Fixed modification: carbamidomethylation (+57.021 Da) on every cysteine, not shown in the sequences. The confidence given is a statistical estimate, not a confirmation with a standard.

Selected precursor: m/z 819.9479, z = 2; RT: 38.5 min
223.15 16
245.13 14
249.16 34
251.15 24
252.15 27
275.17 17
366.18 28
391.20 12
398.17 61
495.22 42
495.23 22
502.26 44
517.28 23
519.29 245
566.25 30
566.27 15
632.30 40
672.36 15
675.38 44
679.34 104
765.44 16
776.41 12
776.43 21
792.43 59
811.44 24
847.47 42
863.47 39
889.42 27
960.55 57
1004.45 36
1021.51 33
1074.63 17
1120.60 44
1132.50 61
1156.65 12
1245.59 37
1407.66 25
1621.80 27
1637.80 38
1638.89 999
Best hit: HLDEAILATGVPFAGK
Confidence: 0.99
PTMs: none | Precursor mass error: +2.2 ppm | Protein's organism: Caulobacter vibrioides | Observed mass: 1637.881 Da | Stretches of unproven order: H1-L2, P12-F13, A14-K16
Interpreted peaks: 1638.89 (p), 519.29 (y5), 679.34 (b6), 792.43 (b7), 960.55 (y10), 502.26 (y5-NH3), 675.38 (y7), 1120.60 (b11), 847.47 (y9), 495.22 (b4), 863.47 (b8), 1021.51 (b10), 566.25 (b5), 366.18 (b3), 251.15 (b2), 811.44 (p-NH3++), 776.43 (y8), 275.17 (y3), 223.15 (a2)

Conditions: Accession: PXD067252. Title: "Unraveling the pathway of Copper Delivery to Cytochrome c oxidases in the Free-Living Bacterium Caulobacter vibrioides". Sample origin: Caulobacter vibrioides NA1000. Sample conditions: strain: NA1000; material: whole cells. Peptides were generated by digestion with trypsin. Spectra were acquired on timsTOF Pro.